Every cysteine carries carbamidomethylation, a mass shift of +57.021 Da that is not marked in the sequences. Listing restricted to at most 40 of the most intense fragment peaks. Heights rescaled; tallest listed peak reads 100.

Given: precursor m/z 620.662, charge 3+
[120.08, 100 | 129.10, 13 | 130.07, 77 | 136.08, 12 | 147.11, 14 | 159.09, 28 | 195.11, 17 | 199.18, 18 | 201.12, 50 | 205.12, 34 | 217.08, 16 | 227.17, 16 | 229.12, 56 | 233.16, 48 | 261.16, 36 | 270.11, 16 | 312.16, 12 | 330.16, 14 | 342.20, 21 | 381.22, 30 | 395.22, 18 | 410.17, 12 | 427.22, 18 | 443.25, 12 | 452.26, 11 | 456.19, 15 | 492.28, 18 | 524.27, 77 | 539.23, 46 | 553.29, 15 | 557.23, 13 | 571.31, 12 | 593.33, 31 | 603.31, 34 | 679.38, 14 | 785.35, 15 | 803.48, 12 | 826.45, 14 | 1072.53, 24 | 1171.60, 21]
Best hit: IFLSEVVDMFNIAPHK
Assignment confidence: 99%
Modifications: none; Calculated mass: 1858.9651 Da; Explained intensity: 33%; Cleavages seen: 8 of 15; Order taken from the database: I1-F2, L3-V6, D8-M9, N11-I12, P14-H15
Peak labels:
imm(F) 120.08
a2 233.16
b2 261.16
y3 381.22
y9 1072.53
y10 1171.60
y1 147.11
LSE internal 330.16
y6 679.38
y7 826.45
y1-H2O 129.10
LSE-H2O internal 312.16
y4 452.26

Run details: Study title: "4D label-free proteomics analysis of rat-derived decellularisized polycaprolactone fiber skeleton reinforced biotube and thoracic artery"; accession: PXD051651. The material is from Rattus norvegicus. Sample details: material: decellularized polycaprolactone fiber reinforced biotube. enzyme=trypsin. How were the spectra acquired? On Orbitrap Fusion, using HCD.